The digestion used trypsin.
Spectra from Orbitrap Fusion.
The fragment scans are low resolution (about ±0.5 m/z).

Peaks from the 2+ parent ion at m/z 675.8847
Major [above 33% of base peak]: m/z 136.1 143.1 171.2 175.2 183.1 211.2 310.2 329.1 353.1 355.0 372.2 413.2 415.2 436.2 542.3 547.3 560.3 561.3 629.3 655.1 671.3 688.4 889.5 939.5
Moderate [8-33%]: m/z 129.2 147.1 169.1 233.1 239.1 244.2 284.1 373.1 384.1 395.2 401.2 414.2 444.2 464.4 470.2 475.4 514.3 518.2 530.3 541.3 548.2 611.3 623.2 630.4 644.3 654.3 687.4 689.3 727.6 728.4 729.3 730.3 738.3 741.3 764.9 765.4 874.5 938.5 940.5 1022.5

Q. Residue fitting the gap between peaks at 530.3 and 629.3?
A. The gap equals 99.0 and corresponds to valine (V), which has a residue mass of 99.1.

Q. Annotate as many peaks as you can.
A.
147.1 → y1
372.2 → y3
530.3 → y5
629.3 → y6
728.4 → y7
938.5 → y9
413.2 → b4
623.2 → b6
611.3 → y6-H2O
395.2 → b4-H2O
175.2 → a2
373.1 → y3 M+1
630.4 → y6 M+1

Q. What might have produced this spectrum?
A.
1. SDPLPLVVSAPQK [99%]

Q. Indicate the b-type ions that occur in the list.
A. b4 and b6.

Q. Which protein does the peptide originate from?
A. Nephrocystin 3-like N-terminal domain-containing protein (Tery_3205, Q10ZJ9), residues 394 to 406.

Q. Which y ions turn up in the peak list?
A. y1, y3, y5, y6, y7 and y9.